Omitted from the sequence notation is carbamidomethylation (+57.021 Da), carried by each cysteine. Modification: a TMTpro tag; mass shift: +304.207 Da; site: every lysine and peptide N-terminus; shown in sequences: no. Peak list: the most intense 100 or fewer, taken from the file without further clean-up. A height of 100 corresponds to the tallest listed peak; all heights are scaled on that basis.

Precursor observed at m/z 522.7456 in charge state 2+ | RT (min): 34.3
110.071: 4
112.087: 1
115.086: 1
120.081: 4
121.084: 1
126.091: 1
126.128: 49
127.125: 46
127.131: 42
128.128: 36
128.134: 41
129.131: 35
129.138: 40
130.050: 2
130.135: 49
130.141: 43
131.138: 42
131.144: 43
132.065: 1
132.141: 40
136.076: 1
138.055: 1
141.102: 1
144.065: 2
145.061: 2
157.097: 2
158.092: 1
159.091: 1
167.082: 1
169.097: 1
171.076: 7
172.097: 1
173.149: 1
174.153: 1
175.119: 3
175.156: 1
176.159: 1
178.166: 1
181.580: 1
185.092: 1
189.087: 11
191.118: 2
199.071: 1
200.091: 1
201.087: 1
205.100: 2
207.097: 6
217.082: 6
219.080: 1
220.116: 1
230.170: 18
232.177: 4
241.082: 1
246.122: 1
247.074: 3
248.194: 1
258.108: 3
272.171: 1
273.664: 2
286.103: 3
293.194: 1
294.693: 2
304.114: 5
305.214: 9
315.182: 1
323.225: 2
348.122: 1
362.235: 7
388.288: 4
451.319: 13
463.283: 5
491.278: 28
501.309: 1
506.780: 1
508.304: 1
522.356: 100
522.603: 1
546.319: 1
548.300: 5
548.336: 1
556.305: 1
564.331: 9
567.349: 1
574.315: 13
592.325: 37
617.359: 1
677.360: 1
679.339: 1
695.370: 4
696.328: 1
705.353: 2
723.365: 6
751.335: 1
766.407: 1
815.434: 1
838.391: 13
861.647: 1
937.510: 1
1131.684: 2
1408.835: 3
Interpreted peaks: reporter ion = 126.128, reporter ion = 127.125, reporter ion = 127.131, reporter ion = 128.128, reporter ion = 128.134, reporter ion = 129.131, reporter ion = 129.138, reporter ion = 130.135, reporter ion = 130.141, reporter ion = 131.138, reporter ion = 131.144, reporter ion = 132.141, y2-H2O = 189.087, int DT-H2O = 199.071, y2 = 207.097, int DT = 217.082, int MD-CO = 219.080, int MD = 247.074, y3-H2O = 304.114, whole tag = 305.214, int TMD = 348.122, b1 = 362.235, a2 = 463.283, b2 = 491.278, a3 = 564.331, b3-H2O = 574.315, b3 = 592.325, a4 = 695.370, b4-H2O = 705.353, b4 = 723.365, b5 = 838.391
Rank 1: GETMDTS
Confidence: very likely, 90%
Mods: only the fixed ones; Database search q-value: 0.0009; Taxon: Mus musculus

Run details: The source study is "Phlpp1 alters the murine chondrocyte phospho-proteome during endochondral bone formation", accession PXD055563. Sampled organism(s): Mus musculus. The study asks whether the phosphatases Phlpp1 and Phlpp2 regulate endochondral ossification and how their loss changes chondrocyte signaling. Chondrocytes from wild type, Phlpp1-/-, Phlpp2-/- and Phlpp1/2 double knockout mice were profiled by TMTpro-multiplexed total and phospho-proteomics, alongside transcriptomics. Protein cleavage by trypsin. Source instrument: Orbitrap Fusion Lumos.